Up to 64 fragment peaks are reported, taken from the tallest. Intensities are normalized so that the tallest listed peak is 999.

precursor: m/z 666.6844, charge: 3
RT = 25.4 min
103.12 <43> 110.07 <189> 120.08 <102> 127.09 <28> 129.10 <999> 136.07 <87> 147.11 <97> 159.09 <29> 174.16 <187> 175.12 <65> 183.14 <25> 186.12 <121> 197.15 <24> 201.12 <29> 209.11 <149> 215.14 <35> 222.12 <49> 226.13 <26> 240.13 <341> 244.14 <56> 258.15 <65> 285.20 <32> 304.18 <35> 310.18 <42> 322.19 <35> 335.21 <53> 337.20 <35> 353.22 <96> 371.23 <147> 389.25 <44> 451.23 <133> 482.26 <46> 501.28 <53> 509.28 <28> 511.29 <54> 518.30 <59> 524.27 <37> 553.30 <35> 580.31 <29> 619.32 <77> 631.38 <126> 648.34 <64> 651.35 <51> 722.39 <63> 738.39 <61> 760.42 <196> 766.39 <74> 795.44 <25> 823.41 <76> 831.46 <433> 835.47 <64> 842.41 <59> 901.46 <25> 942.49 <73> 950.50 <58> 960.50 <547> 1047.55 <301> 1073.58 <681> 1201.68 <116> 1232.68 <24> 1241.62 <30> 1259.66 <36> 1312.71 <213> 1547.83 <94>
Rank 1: HALEPAFGKPDLAAAQAYK
Match confidence: very strong, 99%
Formula: C92H140N24O26
Precursor error: -2.8 ppm
Matched intensity: 39%
Residues the ladder does not order: H1-A2, P5-A6, Q16-A17, Y18-K19
Annotation:
  110.07 imm H
  120.08 imm F
  129.10 y1-H2O
  136.07 imm Y
  209.11 b2
  304.18 b3-H2O
  310.18 y2
  322.19 b3
  451.23 b4
  501.28 int(PAFGK)
  509.28 y4
  524.27 y10²⁺
  580.31 y5
  619.32 b6
  651.35 y6
  722.39 y7
  766.39 b7
  823.41 b8
  835.47 y8
  950.50 y9
  1047.55 y10
  1232.68 y12
  1259.66 b12-NH3
  1547.83 y15

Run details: Cleaved with trypsin.